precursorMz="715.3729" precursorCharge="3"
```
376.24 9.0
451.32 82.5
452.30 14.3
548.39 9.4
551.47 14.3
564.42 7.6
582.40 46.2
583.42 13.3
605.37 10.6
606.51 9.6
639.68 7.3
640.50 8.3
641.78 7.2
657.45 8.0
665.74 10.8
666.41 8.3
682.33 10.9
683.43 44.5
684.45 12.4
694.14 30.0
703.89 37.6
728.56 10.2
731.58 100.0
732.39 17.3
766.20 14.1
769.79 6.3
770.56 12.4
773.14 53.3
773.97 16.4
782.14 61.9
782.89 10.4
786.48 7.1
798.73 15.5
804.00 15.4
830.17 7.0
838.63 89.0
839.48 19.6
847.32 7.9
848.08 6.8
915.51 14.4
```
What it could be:
#1 (+304.21)-APLAEEWDNMTMK(+304.21), probability 0.99
Modifications: a TMTpro tag on the N-terminus and a TMTpro tag on K13; Chemical formula: C82[13C]14H152N18[15N]4O28S2; Monoisotopic mass: 2143.0939 Da; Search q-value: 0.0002; Precursor neutral mass: 2143.097 Da
Fragment annotation: b1 376.24 | y1 451.32 | y1 isotope 452.30 | b7++ 551.47 | y2-H2O 564.42 | y2 582.40 | y2 isotope 583.42 | b4 657.45 | b9++ 665.74 | y3 683.43 | y3 isotope 684.45 | b10++ 731.58 | b11-H2O++ 773.14 | b11++ 782.14 | b5 786.48 | b12-H2O++ 838.63 | b12++ 847.32 | b6 915.51

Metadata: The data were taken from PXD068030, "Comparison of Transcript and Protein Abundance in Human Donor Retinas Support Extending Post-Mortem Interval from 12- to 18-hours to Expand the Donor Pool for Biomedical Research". Sample from Homo sapiens. Sample details: material: retina (macular punch inferior to fovea); mixed in multiplex: post-mortem interval 12 h and 18 h, 7 donors; fraction: high pH fraction 27% acetonitrile. The protease here was trypsin. Data were collected with CID fragmentation on Orbitrap Eclipse. The fragment scans are low resolution (about ±0.5 m/z).